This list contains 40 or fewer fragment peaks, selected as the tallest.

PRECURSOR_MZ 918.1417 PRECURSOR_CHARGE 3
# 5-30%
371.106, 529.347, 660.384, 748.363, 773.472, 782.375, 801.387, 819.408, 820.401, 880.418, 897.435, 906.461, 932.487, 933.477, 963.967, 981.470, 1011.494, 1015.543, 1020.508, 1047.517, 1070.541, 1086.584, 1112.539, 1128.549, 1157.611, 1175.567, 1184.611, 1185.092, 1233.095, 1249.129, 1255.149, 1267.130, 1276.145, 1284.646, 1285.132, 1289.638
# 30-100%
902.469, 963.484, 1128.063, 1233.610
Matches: {"AIAELDTLNEDSYKDSTLIMQLLR": "99%"}
Mods: none; Theoretical neutral mass: 2751.4001 Da; Matched intensity: 40%; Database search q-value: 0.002; Measured neutral mass: 2751.403 Da; Specificity: one end was not made by the enzyme
Peak annotations: 529.347 is y4; 660.384 is y5; 773.472 is y6; 782.375 is b14++; 906.461 is y15++; 963.484 is y16++; 981.470 is b18-H2O++; 1070.541 is b10; 1112.539 is b20++; 1128.063 is y19++; 1184.611 is y20++; 1233.095 is b22++; 1249.129 is y21++; 1276.145 is y22-NH3++; 1284.646 is y22++; 1289.638 is b23++

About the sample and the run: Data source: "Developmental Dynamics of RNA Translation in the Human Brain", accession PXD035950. In terms of species, the sample is from Homo sapiens. Sample details: material: cerebral cortex; time: adult. The sample was digested using trypsin. Mass spectrometer: LTQ Orbitrap Velos. Fragmentation method: CID.